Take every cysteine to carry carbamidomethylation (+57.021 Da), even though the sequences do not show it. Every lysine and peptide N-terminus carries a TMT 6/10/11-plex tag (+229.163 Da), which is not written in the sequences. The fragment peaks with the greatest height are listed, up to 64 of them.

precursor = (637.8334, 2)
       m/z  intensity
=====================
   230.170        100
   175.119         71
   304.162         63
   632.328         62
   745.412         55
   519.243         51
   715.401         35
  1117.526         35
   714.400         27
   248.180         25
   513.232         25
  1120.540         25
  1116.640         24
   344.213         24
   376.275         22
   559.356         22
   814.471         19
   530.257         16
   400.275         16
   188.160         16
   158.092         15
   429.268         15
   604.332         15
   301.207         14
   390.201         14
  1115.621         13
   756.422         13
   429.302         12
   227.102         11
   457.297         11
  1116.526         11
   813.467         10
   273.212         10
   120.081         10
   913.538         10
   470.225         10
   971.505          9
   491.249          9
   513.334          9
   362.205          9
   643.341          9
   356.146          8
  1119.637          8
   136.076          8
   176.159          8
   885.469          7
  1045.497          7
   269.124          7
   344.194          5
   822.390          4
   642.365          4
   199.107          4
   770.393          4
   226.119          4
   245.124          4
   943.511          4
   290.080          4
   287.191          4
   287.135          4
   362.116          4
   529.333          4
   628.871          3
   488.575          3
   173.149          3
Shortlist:
1) CEILPEER, 99%
Calculated mass: 1273.6539 Da
Precursor mass error: -1.3 ppm
Share of listed intensity explained: 53%
Bonds covered: 6 of 7
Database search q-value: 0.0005
Protein's organism: Homo sapiens
Measured neutral mass: 1273.652 Da
Annotated peaks:
- cleaved tag, 230.17
- y1, 175.12
- y2, 304.16
- b3, 632.33
- b4, 745.41
- b2, 519.24
- y4-NH3, 513.23
- y4, 530.26
- y1-NH3, 158.09
- a3, 604.33
- b1, 390.20
- y6, 756.42
- int(PE), 227.10
- b6, 971.51
- a2, 491.25
- a1, 362.21
- y5, 643.34
- int(PEE), 356.15
- y7, 885.47
- int(PE-CO), 199.11
- a6, 943.51
- y2-NH3, 287.14

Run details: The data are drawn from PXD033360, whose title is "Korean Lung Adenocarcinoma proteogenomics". Sampled organism(s): Homo sapiens. Conditions of this sample: material: lung tissue; clinical group: never-smoker lung adenocarcinoma without EGFR or ALK alteration; extract: tryptic peptides, high-pH reversed-phase fraction, global proteome; fraction: 13. Cleaved with trypsin. Setup: Q Exactive, HCD.